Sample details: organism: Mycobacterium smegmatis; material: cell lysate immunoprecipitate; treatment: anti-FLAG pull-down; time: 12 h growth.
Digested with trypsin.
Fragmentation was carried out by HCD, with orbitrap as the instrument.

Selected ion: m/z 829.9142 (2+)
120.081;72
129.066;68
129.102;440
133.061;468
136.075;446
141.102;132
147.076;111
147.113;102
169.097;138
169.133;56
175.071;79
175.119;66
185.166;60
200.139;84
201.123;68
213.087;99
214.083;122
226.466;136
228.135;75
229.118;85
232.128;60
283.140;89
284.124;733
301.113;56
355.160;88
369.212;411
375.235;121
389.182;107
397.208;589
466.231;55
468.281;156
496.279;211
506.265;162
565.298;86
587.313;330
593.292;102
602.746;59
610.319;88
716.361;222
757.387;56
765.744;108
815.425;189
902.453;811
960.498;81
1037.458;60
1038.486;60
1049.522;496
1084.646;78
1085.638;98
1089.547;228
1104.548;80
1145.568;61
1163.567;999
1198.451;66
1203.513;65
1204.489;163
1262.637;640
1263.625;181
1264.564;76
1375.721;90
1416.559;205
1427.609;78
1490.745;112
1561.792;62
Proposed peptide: PADIVNFSVEPDVTR, 0.90
Chemical formula: C73H115N19O25
Calculated monoisotopic mass: 1657.8312 Da
Matched intensity: 61%
Cleavages seen: 12 of 14
Measured neutral mass: 1657.814 Da
Order taken from the database: P11-D12, V13-T14
Fragment matches:
120.081;72 [F immonium]
129.066;68 [unknown]
129.102;440 [unknown]
133.061;468 [unknown]
136.075;446 [unknown]
141.102;132 [a2]
147.076;111 [unknown]
147.113;102 [unknown]
169.097;138 [b2]
169.133;56 [unknown]
175.071;79 [unknown]
175.119;66 [y1]
185.166;60 [unknown]
200.139;84 [unknown]
201.123;68 [internal VT]
213.087;99 [internal PD]
214.083;122 [unknown]
226.466;136 [unknown]
228.135;75 [unknown]
229.118;85 [internal DI]
232.128;60 [unknown]
283.140;89 [unknown]
284.124;733 [b3]
301.113;56 [unknown]
355.160;88 [unknown]
369.212;411 [a4]
375.235;121 [y3]
389.182;107 [unknown]
397.208;589 [b4]
466.231;55 [unknown]
468.281;156 [a5]
496.279;211 [b5]
506.265;162 [unknown]
565.298;86 [unknown]
587.313;330 [y5]
593.292;102 [b6-NH3]
602.746;59 [unknown]
610.319;88 [b6]
716.361;222 [y6]
757.387;56 [b7]
765.744;108 [unknown]
815.425;189 [y7]
902.453;811 [y8]
960.498;81 [unknown]
1037.458;60 [unknown]
1038.486;60 [unknown]
1049.522;496 [y9]
1084.646;78 [unknown]
1085.638;98 [unknown]
1089.547;228 [unknown]
1104.548;80 [unknown]
1145.568;61 [y10-H2O]
1163.567;999 [y10]
1198.451;66 [unknown]
1203.513;65 [unknown]
1204.489;163 [unknown]
1262.637;640 [y11]
1263.625;181 [unknown]
1264.564;76 [unknown]
1375.721;90 [y12]
1416.559;205 [unknown]
1427.609;78 [unknown]
1490.745;112 [y13]
1561.792;62 [y14]